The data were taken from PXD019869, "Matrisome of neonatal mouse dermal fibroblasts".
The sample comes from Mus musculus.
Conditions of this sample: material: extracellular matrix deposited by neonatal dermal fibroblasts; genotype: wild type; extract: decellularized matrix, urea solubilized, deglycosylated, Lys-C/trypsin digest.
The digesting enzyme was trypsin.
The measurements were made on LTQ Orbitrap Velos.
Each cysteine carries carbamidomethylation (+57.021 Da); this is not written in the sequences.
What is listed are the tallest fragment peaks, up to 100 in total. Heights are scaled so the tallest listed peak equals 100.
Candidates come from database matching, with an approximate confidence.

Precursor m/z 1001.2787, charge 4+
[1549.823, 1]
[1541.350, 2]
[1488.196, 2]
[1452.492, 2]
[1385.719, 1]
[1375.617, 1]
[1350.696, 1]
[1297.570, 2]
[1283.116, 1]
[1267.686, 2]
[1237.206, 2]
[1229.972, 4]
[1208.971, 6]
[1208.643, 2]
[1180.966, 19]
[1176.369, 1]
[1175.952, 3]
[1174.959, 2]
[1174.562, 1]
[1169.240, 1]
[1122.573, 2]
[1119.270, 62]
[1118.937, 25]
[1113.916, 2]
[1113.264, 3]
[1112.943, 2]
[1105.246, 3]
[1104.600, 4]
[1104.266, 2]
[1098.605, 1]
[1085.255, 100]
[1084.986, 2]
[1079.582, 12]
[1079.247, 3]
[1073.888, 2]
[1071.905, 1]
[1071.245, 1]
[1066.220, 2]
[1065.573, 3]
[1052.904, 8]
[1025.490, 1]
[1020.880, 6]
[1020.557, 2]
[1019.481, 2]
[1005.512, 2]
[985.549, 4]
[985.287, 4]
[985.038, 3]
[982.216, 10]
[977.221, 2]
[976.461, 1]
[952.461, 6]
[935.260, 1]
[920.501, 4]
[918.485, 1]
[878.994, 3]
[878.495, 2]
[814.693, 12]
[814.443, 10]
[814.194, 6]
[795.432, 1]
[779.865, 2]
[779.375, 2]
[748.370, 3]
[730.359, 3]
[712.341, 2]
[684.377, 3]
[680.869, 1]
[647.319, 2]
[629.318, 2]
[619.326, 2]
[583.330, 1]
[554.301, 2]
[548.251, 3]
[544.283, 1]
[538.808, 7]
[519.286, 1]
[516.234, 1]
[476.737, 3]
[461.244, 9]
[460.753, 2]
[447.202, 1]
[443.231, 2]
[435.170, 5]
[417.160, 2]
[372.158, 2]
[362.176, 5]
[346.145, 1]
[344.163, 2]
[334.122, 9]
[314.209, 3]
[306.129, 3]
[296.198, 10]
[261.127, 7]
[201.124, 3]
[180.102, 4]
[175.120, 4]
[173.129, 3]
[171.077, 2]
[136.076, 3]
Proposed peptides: {"VTIM(ox)WTPPDSVVSGYRVEVLPVSLPGEHGQRLPVNR selected as M+1": "25%", "VTIM(ox)WTPPDSVVSGYRVEVLPVSLPGEHGQRLPVN(deam)R": "5%"}
Precursor neutral mass: 4001.086 Da (M+1 peak)
Ion assignments, assuming the first: imm(Y) (136.076), a2 (173.129), y1 (175.120), b2 (201.124), int(IM(ox)) (261.127), b3-H2O (296.198), int(M(ox)W-CO) (306.129), b3 (314.209), int(M(ox)W) (334.122), int(TIM(ox)-H2O) (344.163), int(TIM(ox)) (362.176), int(M(ox)WT-H2O) (417.160), int(M(ox)WT) (435.170), b4-H2O (443.231), b4 (461.244), y9^2 (538.808), b5-CH4SO (583.330), a5 (619.326), b5-H2O (629.318), b5 (647.319), b6-CH4SO (684.377), b6-H2O (730.359), b6 (748.370), y16^2 (878.495), y16^2 13C (878.994), y27^3 (982.216), prec-CH4SO^4 (985.038), prec-CH4SO^4 13C (985.287), y28^3 (1020.557), y29^3 (1052.904), y30^3 (1085.255), y31^3 (1118.937), y31^3 13C (1119.270), y32^3 (1180.966), y33^3 (1229.972), y34^3 (1267.686)